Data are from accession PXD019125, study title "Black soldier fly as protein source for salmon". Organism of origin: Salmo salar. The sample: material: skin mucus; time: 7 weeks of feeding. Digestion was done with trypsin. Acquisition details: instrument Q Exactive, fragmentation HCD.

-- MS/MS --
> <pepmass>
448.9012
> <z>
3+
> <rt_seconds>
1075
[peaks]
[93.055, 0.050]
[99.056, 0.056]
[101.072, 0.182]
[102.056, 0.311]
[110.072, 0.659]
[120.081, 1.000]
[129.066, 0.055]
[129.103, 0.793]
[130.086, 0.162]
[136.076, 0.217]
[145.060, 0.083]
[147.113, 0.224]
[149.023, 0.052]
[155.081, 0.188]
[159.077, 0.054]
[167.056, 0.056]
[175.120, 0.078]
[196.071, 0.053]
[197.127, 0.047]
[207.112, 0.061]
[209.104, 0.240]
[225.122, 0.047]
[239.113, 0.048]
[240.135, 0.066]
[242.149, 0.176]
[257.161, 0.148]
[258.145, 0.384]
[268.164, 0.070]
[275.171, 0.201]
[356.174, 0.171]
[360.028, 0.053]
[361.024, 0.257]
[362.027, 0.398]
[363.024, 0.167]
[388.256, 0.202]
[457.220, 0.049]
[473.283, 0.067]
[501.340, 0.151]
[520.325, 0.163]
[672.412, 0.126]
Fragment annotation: 101.072 imm(Q), 102.056 imm(E), 110.072 imm(H), 120.081 imm(F), 129.103 y1-H2O, 130.086 y1-NH3, 145.060 internal SG, 147.113 y1, 209.104 internal AH, 239.113 internal HT, 242.149 internal LQ, 257.161 y2-H2O, 258.145 y2-NH3, 275.171 y2, 356.174 b3, 388.256 y3, 457.220 b4, 501.340 y4
Peptide: FAHTNSGELLQK (99%)
Elemental formula: C59H93N17O19; Theoretical neutral mass: 1343.6834 Da; Precursor error: -1.2 ppm; Explained intensity: 69%; Bonds covered: 6 of 11; Protein match: Protein disulfide-isomerase (pdia3, D0QEL0); Protein positions: 173-184; Taxon: Salmo salar; Observed mass: 1343.682 Da